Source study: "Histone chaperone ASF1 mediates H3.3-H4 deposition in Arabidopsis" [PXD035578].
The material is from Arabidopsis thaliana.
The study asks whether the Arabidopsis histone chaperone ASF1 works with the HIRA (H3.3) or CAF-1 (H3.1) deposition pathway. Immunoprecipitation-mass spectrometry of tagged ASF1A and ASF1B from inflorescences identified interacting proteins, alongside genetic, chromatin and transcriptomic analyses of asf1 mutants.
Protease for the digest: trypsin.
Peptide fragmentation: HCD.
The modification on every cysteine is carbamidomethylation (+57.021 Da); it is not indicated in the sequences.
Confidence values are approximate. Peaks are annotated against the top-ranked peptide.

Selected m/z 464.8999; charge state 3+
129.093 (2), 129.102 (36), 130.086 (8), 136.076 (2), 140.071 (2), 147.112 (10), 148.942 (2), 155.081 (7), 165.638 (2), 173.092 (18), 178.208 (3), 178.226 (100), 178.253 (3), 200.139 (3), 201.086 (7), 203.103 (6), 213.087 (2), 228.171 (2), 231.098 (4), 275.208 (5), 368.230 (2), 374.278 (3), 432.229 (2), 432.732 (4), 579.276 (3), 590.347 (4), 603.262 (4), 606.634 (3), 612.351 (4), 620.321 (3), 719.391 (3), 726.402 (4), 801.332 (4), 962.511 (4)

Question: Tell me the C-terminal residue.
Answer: Lysine (K).

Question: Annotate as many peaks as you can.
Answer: y1-H2O = 129.102, y1-NH3 = 130.086, y1 = 147.112, a2 = 173.092, b2 = 201.086, y2 = 275.208, y3 = 374.278, y5 = 590.347, y6 = 719.391, y8 = 962.511

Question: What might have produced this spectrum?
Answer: AETEDKESEVKK
Confidence: 0.99

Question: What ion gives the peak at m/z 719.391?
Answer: Assignment for m/z 719.391: y6, i.e. the last 6 residues (ESEVKK), charge 1+.

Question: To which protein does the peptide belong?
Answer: DEK domain-containing chromatin-associated protein 3 (DEK3, Q9SUA1), residues 65 to 76; number of other genes with the same peptide: 3.

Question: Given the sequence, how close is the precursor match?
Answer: By calculation the m/z is 464.8999, which means an error of -0.1 ppm.

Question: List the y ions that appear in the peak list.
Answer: y1, y2, y3, y5, y6 and y8.